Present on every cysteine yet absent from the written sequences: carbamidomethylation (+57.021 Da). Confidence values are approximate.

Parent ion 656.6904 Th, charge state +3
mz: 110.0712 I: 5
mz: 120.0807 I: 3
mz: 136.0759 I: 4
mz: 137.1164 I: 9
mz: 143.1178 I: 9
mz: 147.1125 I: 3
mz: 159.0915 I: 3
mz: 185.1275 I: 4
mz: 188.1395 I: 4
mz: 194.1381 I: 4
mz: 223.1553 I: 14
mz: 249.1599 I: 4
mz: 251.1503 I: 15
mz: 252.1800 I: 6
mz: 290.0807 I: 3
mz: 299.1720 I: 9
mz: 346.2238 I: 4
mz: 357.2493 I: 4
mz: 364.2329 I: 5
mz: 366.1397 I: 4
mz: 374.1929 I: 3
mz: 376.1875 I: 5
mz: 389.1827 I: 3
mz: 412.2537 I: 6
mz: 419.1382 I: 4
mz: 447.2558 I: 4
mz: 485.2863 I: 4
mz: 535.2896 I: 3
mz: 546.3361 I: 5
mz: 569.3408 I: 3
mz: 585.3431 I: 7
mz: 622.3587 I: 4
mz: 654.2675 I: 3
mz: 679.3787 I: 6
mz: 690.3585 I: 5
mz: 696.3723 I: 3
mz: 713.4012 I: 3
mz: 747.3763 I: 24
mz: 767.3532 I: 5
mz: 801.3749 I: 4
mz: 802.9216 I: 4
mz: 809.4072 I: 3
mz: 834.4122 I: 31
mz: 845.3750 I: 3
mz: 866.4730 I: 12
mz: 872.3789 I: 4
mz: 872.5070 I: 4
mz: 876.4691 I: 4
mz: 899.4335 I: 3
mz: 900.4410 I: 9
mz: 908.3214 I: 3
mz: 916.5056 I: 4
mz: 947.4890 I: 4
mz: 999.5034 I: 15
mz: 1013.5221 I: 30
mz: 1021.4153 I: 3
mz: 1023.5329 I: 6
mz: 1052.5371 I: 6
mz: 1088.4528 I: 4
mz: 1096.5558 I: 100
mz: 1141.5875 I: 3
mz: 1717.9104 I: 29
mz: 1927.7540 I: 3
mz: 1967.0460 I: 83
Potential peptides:
  HIITVDGK[+8.0142]PPTWSEFPK[+8.0142] (90%)
Mods: a heavy SILAC label on K8 and a heavy SILAC label on K17
Chemical formula: C80[13C]12H138N18[15N]4O25
Theoretical neutral mass: 1967.0487 Da
Mass error: +0.3 ppm
Fragment annotation:
immonium H: 110.0712
immonium F: 120.0807
y1-H2O: 137.1164
immonium W: 159.0915
a2: 223.1553
b2: 251.1503
y2: 252.1800
b3-H2O: 346.2238
b3: 364.2329
b9++: 485.2863
b5-H2O: 546.3361
b6: 679.3787
y14++: 802.9216
b8: 872.5070
y8: 999.5034
y9: 1096.5558
y15: 1717.9104

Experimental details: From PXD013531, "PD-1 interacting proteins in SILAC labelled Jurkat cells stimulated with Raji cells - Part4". Sample organism: Homo sapiens. The sample: strain: Jurkat T cells with heavy-labelled Raji B cells; material: PD-1-OST affinity-purified complexes from cell lysate; extract: Strep-Tactin affinity purification. Protein digestion was performed with trypsin. Mass spectrometer used: Orbitrap Fusion Lumos. Multiply charged fragments may be listed at their singly charged m/z, since the data were charge-deconvoluted.